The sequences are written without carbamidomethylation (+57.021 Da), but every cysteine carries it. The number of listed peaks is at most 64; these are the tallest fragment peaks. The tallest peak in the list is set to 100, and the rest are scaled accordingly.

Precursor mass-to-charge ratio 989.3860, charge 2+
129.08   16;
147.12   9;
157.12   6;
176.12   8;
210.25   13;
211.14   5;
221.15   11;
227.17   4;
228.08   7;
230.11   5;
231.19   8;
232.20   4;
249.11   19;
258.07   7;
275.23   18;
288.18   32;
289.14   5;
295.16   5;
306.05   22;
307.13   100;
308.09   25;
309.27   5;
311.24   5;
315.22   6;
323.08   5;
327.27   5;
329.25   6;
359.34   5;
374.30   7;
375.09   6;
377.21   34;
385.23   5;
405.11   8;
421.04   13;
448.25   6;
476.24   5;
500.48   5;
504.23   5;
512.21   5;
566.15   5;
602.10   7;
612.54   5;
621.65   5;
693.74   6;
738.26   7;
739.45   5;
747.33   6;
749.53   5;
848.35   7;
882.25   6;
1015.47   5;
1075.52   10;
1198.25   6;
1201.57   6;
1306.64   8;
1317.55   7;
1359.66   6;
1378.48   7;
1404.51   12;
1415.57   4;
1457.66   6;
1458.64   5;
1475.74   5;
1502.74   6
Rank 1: FTGVASGSTGS(+79.97)TGSCS(+79.97)VGAK - 15% or FTGVASGSTGS(+79.97)TGS(+79.97)CSVGAK - 15% or FTGVASGS(+79.97)TGSTGSCS(+79.97)VGAK - 10% or FTGVASGS(+79.97)TGSTGS(+79.97)CSVGAK - 10% or anything else - 50%
Measured neutral mass: 1976.757 Da
Fragment assignments, assuming the first:
129.08   16 "y1-H2O";
147.12   9 "y1";
157.12   6 "?";
176.12   8 "?";
210.25   13 "?";
211.14   5 "?";
221.15   11 "a2";
227.17   4 "?";
228.08   7 "?";
230.11   5 "?";
231.19   8 "b2-H2O";
232.20   4 "?";
249.11   19 "b2";
258.07   7 "y3-NH3";
275.23   18 "y3";
288.18   32 "b3-H2O";
289.14   5 "?";
295.16   5 "?";
306.05   22 "b3";
307.13   100 "?";
308.09   25 "?";
309.27   5 "?";
311.24   5 "?";
315.22   6 "?";
323.08   5 "?";
327.27   5 "?";
329.25   6 "?";
359.34   5 "?";
374.30   7 "y4";
375.09   6 "?";
377.21   34 "a4";
385.23   5 "?";
405.11   8 "b4";
421.04   13 "?";
448.25   6 "a5";
476.24   5 "b5";
500.48   5 "?";
504.23   5 "?";
512.21   5 "?";
566.15   5 "?";
602.10   7 "?";
612.54   5 "?";
621.65   5 "?";
693.74   6 "?";
738.26   7 "y16-H3PO4 2+";
739.45   5 "?";
747.33   6 "y8-H3PO4";
749.53   5 "?";
848.35   7 "y9-H3PO4";
882.25   6 "?";
1015.47   5 "y10-H3PO4";
1075.52   10 "?";
1198.25   6 "?";
1201.57   6 "?";
1306.64   8 "?";
1317.55   7 "y14-H3PO4";
1359.66   6 "?";
1378.48   7 "?";
1404.51   12 "y15-H3PO4";
1415.57   4 "y14";
1457.66   6 "?";
1458.64   5 "?";
1475.74   5 "y16-H3PO4";
1502.74   6 "?"

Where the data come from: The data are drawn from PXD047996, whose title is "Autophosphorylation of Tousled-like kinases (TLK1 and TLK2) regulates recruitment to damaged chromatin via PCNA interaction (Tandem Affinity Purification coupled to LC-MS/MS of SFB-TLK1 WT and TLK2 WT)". The sample was sourced from Homo sapiens. Sample conditions: strain: HEK293T; material: cell lysate, soluble fraction; genotype: overexpression of SFB-tagged TLK1 wild type; treatment: bait SFB-TLK1; time: 24 hours after transfection; medium: DMEM with 10% fetal bovine serum; extract: tandem affinity purification (streptavidin, S-protein). What were the spectra measured on? Orbitrap Fusion. Fragments were measured at unit resolution, so match them within 0.5 m/z.